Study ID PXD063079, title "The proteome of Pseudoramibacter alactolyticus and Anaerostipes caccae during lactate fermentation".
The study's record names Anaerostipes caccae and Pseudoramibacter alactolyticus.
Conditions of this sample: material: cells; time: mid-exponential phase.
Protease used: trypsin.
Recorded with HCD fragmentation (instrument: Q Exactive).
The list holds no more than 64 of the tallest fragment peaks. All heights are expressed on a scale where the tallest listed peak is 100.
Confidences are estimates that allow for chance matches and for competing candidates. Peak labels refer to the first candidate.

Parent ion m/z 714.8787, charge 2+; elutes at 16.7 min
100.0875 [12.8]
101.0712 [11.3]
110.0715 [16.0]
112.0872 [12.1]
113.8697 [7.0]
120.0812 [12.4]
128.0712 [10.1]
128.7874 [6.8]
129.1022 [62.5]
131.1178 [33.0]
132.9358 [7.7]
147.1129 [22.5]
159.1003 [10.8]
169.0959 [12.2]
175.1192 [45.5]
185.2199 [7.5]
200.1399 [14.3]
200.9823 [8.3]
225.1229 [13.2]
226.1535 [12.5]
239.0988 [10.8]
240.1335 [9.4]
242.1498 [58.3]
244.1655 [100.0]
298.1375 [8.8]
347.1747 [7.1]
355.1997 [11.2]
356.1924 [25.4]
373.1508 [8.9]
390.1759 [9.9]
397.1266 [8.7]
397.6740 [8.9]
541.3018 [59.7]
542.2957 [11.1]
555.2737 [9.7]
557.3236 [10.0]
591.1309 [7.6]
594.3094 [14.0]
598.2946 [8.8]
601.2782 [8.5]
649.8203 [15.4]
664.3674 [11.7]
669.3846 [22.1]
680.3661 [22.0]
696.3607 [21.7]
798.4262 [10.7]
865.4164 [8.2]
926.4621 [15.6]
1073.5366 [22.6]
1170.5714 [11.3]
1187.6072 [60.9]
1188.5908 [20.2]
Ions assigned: y1 +K at 147.11, y2 +P at 244.17, y5 +PAE at 541.30, y7 +EK at 798.43, y10 +NFQ at 1187.61, y10++ at 594.31, b2 +IQ at 242.15, b3 +N at 356.19, y1-H2O at 129.10, y2-H2O at 226.15, y3-H2O at 355.20, y10-NH3 at 1170.57, y11-NH3++ at 649.82, b2-NH3 at 225.12, internal PA at 169.10, internal PAE at 298.14, internal QNF at 390.18, imm. Q at 101.07, imm. F at 120.08
Top candidate: IQNFQEKPAEPK (prob. 99%)
Elemental formula: C64H101N17O20 | Precursor error: +1.4 ppm